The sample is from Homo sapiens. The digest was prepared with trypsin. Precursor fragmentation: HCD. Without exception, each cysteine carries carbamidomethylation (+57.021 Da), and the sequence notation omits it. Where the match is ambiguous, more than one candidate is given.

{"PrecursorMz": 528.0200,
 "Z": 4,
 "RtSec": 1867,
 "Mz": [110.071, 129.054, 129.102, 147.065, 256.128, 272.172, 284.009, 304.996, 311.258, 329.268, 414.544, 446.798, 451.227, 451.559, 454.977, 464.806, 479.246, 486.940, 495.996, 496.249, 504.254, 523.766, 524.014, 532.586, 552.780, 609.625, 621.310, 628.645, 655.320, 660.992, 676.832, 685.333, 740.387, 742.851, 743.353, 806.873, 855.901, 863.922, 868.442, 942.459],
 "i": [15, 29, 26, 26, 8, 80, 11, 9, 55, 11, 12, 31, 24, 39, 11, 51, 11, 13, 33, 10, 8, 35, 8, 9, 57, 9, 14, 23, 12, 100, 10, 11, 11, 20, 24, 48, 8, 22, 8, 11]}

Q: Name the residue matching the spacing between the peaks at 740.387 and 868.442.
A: The gap comes to 128.055. The residue that fits is glutamine (Q), residue mass 128.059.

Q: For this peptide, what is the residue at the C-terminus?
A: R = arginine.

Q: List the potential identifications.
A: KPGTLQDQHFSQANREPR, 99%

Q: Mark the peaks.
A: 660.992 [y17^3], 272.172 [y2], 552.780 [y9^2], 806.873 [y13^2], 523.766 [p-NH3^4], 495.996 [y17^4], 743.353 [y12^2 iso1], 628.645 [y16^3], 742.851 [y12^2], 110.071 [immonium H], 621.310 [y10^2], 414.544 [y10^3], 479.246 [y8^2], 942.459 [y16^2], 685.333 [y11^2], 740.387 [b7], 676.832 [y11-NH3^2], 496.249 [y17^4 iso1], 609.625 [y15^3], 868.442 [b8], 256.128 [int(PGT)], 524.014 [p-NH3^4 iso1]